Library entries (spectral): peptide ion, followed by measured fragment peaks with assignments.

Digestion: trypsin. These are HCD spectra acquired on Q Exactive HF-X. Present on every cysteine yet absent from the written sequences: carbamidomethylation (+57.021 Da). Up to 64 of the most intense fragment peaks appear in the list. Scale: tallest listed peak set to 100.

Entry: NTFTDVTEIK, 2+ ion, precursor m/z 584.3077
110.073	22	?
120.083	100	immonium F
126.057	9	?
129.068	17	?
129.104	35	y1-H2O
130.089	19	y1-NH3
133.088	9	?
136.078	21	?
143.084	34	?
147.115	39	y1
157.136	14	?
159.079	11	?
171.079	46	?
175.122	24	?
185.168	12	?
186.091	9	?
188.106	77	a2
198.090	21	b2-H2O
199.184	16	?
200.143	13	?
201.126	9	int. VT
213.163	9	?
215.142	11	?
216.101	65	b2
221.132	28	int. TF-CO
227.179	12	?
231.116	9	int. TF-H2O
235.111	15	?
249.127	15	int. TF
260.201	47	y2
263.107	13	?
300.946	9	?
317.165	13	?
318.149	17	?
325.191	12	?
345.159	16	b3-H2O
346.142	9	b3-NH3
357.257	8	?
363.171	12	b3
369.229	15	?
370.233	26	?
409.221	12	?
464.280	9	?
490.295	27	y4
500.253	14	?
528.239	11	?
532.304	9	?
546.249	13	?
552.790	14	?
566.119	11	?
575.303	12	parent-H2O^2
589.365	27	y5
679.374	13	?
680.377	15	?
704.392	37	y6
749.392	10	?
805.442	90	y7
862.472	13	?
925.449	11	?
927.533	8	?
934.492	10	?
952.511	79	y8
1038.542	9	?
1063.550	9	?
Confidence: 99%

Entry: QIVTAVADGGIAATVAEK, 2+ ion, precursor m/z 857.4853
101.073	8	a1
129.104	23	y1-H2O
130.088	19	y1-NH3
133.045	15	?
136.078	36	?
140.073	9	?
147.115	48	y1
184.111	8	?
185.095	18	?
202.121	14	?
212.106	22	?
213.090	7	?
214.158	24	a2
230.117	29	?
242.153	23	b2
246.185	39	?
274.126	7	?
341.223	10	b3
347.199	6	y3
358.143	7	?
359.270	17	?
375.171	12	?
376.156	7	?
393.181	15	?
407.234	10	?
478.272	12	?
495.299	9	b5-H2O
513.312	7	b5
514.200	8	?
536.190	7	?
569.409	13	?
626.432	45	?
660.850	7	?
668.802	15	?
689.397	7	y7
725.345	12	?
725.847	14	?
742.385	12	?
742.886	12	?
763.494	29	?
775.386	6	?
793.409	8	?
839.428	11	?
847.933	43	?
848.432	100	?
910.563	22	?
916.521	12	y10
1031.552	15	y11
1070.418	9	?
1073.630	13	?
1102.587	34	y12
1127.437	9	?
1160.661	21	?
1201.657	15	y13
1272.695	8	y14
1320.697	16	?
1337.594	14	?
1373.750	11	y15
1374.734	6	?
1450.672	10	?
1451.674	10	?
1472.821	8	y16
1483.761	13	?
1484.759	15	?
Confidence: 98%

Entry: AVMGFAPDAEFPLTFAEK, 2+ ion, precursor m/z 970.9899
104.055	9	immonium M
120.083	10	immonium F
143.120	10	a2
151.627	4	?
171.115	14	b2
189.072	5	int. MG
205.100	4	int. GF
206.099	4	?
213.090	4	int. PD
257.135	5	?
260.110	3	?
273.163	9	?
276.135	11	int. GFA
284.127	5	int. APD
302.158	4	b3
308.147	6	?
316.137	6	?
331.186	3	a4
336.142	23	int. MGF
344.201	5	?
347.178	9	?
359.180	13	b4
375.208	7	?
379.185	7	?
385.194	10	?
390.190	4	?
402.220	7	?
404.205	3	?
407.179	20	int. MGFA
413.172	6	int. PDAE
418.251	6	?
430.207	4	?
446.246	14	?
450.223	7	?
461.228	13	?
478.222	17	?
484.271	3	?
494.268	9	y4
501.290	3	?
504.272	3	?
506.250	13	b5
532.264	13	?
549.293	13	a6
560.242	9	int. PDAEF
577.288	13	b6
595.317	9	y5
631.277	3	?
659.350	4	int. PLTFAE
682.850	19	y12^2
718.368	7	y13^2
770.381	3	?
805.456	45	y7
871.430	4	?
952.526	20	y8
1081.568	8	y9
1089.537	4	?
1152.608	13	y10
1218.585	4	?
1267.639	6	y11
1346.679	4	y12-H2O
1364.691	100	y12
1435.729	24	y13
1582.795	4	y14
1639.827	5	y15
Confidence: 99%

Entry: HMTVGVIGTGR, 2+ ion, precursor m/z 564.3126
101.073	3	?
104.055	4	immonium M
110.073	77	immonium H
112.088	2	immonium R-NH3
120.083	6	?
129.104	8	?
130.088	5	?
136.078	4	?
138.068	5	?
147.115	8	?
158.094	3	y1-NH3
160.081	3	?
173.131	2	int. TV-CO
175.122	18	y1
176.085	2	?
185.168	3	?
193.111	60	?
201.126	4	int. TV
205.103	3	int. MT-CO
215.089	4	int. MT-H2O
218.153	3	?
229.121	3	?
233.099	4	int. MT
237.126	5	?
241.115	21	a2
249.127	3	?
252.084	2	?
269.110	87	b2
306.164	5	?
308.122	10	?
334.137	3	?
352.150	4	b3-H2O
370.159	10	b3
390.216	7	y4
451.219	5	b4-H2O
469.228	3	b4
503.298	13	y5
543.314	2	?
546.792	2	?
555.306	26	parent-H2O^2
556.316	3	?
556.815	14	?
602.372	8	y6
625.324	3	b6
659.393	31	y7
702.326	2	?
712.444	2	?
713.397	3	?
730.413	2	?
731.418	4	?
758.462	24	y8
796.443	4	?
799.409	3	?
801.397	3	?
815.485	4	?
841.501	10	y9-H2O
859.512	100	y9
862.506	3	?
895.512	3	?
900.470	2	?
955.536	9	?
972.538	3	y10-H2O
973.546	5	?
990.554	43	y10
Confidence: 99%